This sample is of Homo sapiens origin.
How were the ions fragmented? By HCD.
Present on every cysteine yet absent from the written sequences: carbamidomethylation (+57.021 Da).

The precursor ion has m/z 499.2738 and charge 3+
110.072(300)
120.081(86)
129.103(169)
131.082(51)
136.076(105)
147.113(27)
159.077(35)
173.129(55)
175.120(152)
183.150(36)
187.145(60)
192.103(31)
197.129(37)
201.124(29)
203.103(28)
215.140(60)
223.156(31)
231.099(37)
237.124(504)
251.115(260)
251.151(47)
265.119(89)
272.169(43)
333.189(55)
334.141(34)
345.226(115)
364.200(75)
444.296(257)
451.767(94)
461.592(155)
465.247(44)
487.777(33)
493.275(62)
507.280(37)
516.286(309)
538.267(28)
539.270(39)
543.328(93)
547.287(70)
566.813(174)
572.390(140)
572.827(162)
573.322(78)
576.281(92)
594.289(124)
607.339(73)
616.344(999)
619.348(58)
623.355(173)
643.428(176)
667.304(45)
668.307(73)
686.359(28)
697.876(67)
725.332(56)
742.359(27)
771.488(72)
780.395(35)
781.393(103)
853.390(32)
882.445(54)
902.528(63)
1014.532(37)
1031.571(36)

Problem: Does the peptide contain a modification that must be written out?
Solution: Yes. On the peptide: acetylation on the N-terminus.

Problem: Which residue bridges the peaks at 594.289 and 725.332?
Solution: The residue mass of methionine (M) is 131.040, which matches the gap of 131.043.

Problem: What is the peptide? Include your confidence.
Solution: [+42.0106]-AHLTEMQAKVAVR, probability 0.99

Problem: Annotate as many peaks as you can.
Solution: 516.29 y9^2+; 110.07 Imm-H; 251.12 b2; 444.30 y4; 643.43 y6; 566.81 y10^2+; 623.36 y11^2+; 461.59 y12^3+; 175.12 y1; 572.39 y5; 594.29 b5; 345.23 y3; 451.77 y8^2+; 576.28 b5-18; 364.20 b3; 771.49 y7; 902.53 y8; 493.28 parent-18^3+; 187.15 int LT-28; 215.14 int LT; 725.33 b6; 251.15 int HL; 465.25 b4; 231.10 int TE; 197.13 int LT-18; 507.28 y9-18^2+; 1031.57 y9; 853.39 b7; 223.16 int HL-28; 203.10 int TE-28